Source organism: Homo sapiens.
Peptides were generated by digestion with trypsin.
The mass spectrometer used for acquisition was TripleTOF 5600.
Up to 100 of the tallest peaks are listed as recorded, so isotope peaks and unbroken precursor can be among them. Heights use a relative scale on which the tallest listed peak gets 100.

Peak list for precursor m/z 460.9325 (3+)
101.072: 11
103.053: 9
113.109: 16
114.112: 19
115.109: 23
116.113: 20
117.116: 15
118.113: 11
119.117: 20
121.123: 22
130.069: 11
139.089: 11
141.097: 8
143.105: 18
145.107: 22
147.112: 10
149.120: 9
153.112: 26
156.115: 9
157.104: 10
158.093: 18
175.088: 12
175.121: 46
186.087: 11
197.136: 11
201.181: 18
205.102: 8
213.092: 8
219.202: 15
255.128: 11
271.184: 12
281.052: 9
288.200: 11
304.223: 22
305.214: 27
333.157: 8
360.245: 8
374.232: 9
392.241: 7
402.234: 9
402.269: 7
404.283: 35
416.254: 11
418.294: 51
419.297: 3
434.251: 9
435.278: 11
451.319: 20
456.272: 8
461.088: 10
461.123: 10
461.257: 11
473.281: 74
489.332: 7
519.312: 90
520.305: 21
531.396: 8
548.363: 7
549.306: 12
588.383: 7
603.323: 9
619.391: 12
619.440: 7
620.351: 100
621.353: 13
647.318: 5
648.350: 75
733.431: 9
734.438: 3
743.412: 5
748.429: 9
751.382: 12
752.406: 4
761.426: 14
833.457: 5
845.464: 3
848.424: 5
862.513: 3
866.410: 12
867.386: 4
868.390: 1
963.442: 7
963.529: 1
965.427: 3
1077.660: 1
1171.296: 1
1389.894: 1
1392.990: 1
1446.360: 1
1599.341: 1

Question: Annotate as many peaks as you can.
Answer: y1 +R (175.121); y2 +L (288.200); y3 +Q (416.254); y4 +G (473.281); y5 +F (620.351); y6 +I (733.431); b1 +[+304.2054]-V (404.283); b2 +D (519.312); b3 +E (648.350); b4 +I (761.426); y1-NH3 (158.093); y5-NH3 (603.323); y7-NH3 (845.464); b4-H2O (743.412); internal GQ (186.087); internal FGQ (333.157); immonium Q (101.072); whole tag (305.214); reporter ion (113.109); reporter ion (114.112); reporter ion (115.109); reporter ion (116.113); reporter ion (117.116); reporter ion (118.113); reporter ion (119.117); y5 M+1 (621.353); y6 M+1 (734.438)

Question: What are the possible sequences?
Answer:
#1 [+304.2054]-VDEIFGQLR | 99%

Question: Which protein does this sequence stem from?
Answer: H/ACA ribonucleoprotein complex subunit 1 (GAR1, Q9NY12), residues 113 to 121.

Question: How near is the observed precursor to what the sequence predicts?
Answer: Against the calculated m/z of 460.9311, the error is +3.0 ppm.